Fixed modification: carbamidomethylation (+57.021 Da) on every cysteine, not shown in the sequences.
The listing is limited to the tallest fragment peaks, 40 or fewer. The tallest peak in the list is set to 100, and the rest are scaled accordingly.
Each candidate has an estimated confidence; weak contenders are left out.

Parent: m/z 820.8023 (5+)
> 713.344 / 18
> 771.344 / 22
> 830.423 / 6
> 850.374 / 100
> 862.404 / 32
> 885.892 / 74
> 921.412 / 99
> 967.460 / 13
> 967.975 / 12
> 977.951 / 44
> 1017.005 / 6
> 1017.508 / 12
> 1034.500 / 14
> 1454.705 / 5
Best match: IEMPFGDTHLAELPDGPLVLIAAGTGMGQMHSLVEHCR
Estimated confidence: 0.60
Also possible: another sequence or form - 0.40
Peak identities: 850.374: y15^2+, 921.412: y17^2+, 885.892: y16^2+, 977.951: y18^2+, 862.404: b16^2+, 771.344: y13^2+, 1034.500: y19^2+, 967.460: b18^2+, 1017.508: b19^2+ iso1, 1017.005: b19^2+, 1454.705: b13

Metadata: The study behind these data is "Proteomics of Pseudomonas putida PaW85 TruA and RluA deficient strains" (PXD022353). Sample from Pseudomonas putida KT2440. Recorded for this sample: strain: PaW85 (KT2440 isogenic); material: whole cells; genotype: wild type; medium: M9 glucose + casamino acids; time: mid-log phase. Proteins were proteolysed with trypsin. Instrument = LTQ Orbitrap XL.